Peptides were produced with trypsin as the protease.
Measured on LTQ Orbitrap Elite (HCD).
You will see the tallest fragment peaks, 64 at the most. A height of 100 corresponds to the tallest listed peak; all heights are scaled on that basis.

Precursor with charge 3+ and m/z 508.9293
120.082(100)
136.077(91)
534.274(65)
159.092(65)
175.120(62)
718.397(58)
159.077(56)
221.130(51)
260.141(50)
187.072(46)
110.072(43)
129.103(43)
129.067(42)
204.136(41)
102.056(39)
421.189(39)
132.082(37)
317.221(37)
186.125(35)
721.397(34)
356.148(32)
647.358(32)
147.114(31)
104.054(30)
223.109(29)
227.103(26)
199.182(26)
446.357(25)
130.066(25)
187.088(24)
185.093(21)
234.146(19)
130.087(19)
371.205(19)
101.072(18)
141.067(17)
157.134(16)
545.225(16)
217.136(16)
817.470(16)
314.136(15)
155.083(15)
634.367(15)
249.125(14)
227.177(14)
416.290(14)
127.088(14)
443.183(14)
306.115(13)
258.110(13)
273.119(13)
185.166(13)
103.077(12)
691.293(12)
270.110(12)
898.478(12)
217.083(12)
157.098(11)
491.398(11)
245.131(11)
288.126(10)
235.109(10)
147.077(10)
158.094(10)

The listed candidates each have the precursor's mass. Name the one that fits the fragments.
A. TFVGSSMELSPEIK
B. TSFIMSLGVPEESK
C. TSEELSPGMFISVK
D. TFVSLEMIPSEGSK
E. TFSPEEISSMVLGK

E = TFSPEEISSMVLGK. Matched b and y fragment ions: 2 for A, 2 for B, 1 for C, 3 for D and 8 for E.

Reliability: near certain, 99%
Peak labels: [(120.08, "imm F"), (221.13, "a_2"), (129.10, "y_1-H2O"), (204.14, "y_2"), (102.06, "imm E"), (317.22, "y_3"), (186.13, "y_2-H2O"), (721.40, "y_7"), (356.15, "int PEE"), (147.11, "y_1"), (104.05, "imm M"), (130.09, "y_1-NH3"), (314.14, "int SPE"), (634.37, "y_6"), (249.13, "b_2"), (416.29, "y_4"), (443.18, "int SPEE"), (306.12, "int SSM"), (691.29, "b_6")]
Likely interfering peptide: DAASEAYVAILMDR [z=3] - y_1 175.12, b_2 187.07, b_3 258.11, y_3 421.19, y_4 534.27, b_6 545.23, y_5 647.36, y_6 718.40, y_7 817.47